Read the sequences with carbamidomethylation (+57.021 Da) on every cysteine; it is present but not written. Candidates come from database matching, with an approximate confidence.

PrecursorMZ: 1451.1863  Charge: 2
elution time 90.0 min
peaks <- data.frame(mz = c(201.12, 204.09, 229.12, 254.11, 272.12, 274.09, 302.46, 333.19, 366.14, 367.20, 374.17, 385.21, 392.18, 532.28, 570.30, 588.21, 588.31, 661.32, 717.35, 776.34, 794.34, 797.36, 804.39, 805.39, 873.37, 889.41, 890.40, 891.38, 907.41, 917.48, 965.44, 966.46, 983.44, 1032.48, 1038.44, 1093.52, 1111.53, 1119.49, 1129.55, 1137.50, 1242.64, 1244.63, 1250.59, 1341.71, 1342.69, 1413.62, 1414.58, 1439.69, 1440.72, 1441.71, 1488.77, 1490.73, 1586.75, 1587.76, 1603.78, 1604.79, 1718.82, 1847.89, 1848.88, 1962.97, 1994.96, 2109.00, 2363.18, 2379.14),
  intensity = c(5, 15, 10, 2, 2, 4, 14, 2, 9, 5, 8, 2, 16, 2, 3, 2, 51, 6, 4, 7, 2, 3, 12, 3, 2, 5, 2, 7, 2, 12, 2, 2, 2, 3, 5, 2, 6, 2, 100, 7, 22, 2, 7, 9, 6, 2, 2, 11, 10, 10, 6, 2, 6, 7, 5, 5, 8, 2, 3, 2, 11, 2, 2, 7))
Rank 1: EVYMPSSIFQ[+0.9840]DDFVIPDISEPGTWK [95%]
Chemical formula: C134H193N27O43S
Precursor error: +3.9 ppm
Bonds covered: 17 of 24
Observed mass: 2900.358 Da
Labelled peaks: y10+ 1129.55, y5+ 588.31, y11+ 1242.64, b3+ 392.18, y8+ 917.48, y7+ 804.39, y17+ 1994.96, b2+ 229.12, y12+ 1341.71, b3-H2O+ 374.17, y15+ 1718.82, y14-NH3+ isotope 1587.76, y21+ 2379.14, b7-H2O+ 776.34, y13+ 1488.77, y14-NH3+ 1586.75, y10-H2O+ 1111.53, int(PSSIFQ[+0.9840]) 661.32, y14+ isotope 1604.79, b8-H2O+ 889.41, y14+ 1603.78, a2+ 201.12, y6+ 717.35, y5-H2O+ 570.30, y2+ 333.19, int(PSS-H2O) 254.11, int(PSSI) 385.21, y16+ 1847.89, b12+ 1413.62, b8+ 907.41, int(PSSIF) 532.28, int(PSS) 272.12, b7+ 794.34

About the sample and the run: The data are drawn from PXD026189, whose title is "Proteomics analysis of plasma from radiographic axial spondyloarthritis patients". The specimen is from Homo sapiens. The peptides come from proteins digested with trypsin. Instrument: Q Exactive HF.